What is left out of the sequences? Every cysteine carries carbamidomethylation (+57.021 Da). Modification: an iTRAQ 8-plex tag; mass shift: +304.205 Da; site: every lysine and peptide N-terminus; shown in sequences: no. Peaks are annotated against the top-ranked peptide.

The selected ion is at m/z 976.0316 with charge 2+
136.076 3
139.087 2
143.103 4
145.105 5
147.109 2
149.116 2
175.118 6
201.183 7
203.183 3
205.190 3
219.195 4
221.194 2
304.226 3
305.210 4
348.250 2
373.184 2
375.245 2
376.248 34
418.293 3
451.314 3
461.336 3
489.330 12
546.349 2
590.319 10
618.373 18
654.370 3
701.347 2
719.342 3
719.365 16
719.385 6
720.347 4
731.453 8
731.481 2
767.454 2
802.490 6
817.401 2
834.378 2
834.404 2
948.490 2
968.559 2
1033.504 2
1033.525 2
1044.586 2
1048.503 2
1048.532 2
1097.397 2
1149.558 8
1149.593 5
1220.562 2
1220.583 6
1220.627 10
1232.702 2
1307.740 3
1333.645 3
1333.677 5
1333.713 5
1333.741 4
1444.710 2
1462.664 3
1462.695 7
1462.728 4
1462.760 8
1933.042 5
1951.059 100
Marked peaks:
- 175.118: y1 +R
- 590.319: y5
- 719.365: y6 +E
- 834.404: y7 +D
- 1048.532: y9 +TL
- 1149.558: y10 +T
- 1220.627: y11 +A
- 1333.713: y12 +L
- 1462.728: y13 +E
- 376.248: b1 +A
- 489.330: b2 +I
- 618.373: b3 +E
- 731.453: b4 +L
- 802.490: b5 +A
- 1232.702: b9
- 373.184: y3-NH3
- 701.347: y6-H2O
- 1444.710: y13-H2O
- 348.250: a1
- 461.336: a2
- 1951.059: parent
- 305.210: cleaved tag
Proposed peptides:
1) AIELATTLDESLTNR (prob. 0.99)
Mods: only the fixed ones
Calculated monoisotopic mass: 1950.0576 Da
Mass error: -4.6 ppm
Cleavages seen: 10 of 14
From protein: N-alpha-acetyltransferase 15, NatA auxiliary subunit (NAA15, A0ABI7VRR0)
Position in protein: 784-798
Protein's organism: Felis catus
Neutral mass: 1950.049 Da
Order taken from the database: T7-L8, S11-N14

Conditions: Sample: Felis catus. The sample: time: 7 days post-infection. The peptides result from digestion with trypsin. MS/MS acquired on TripleTOF 5600.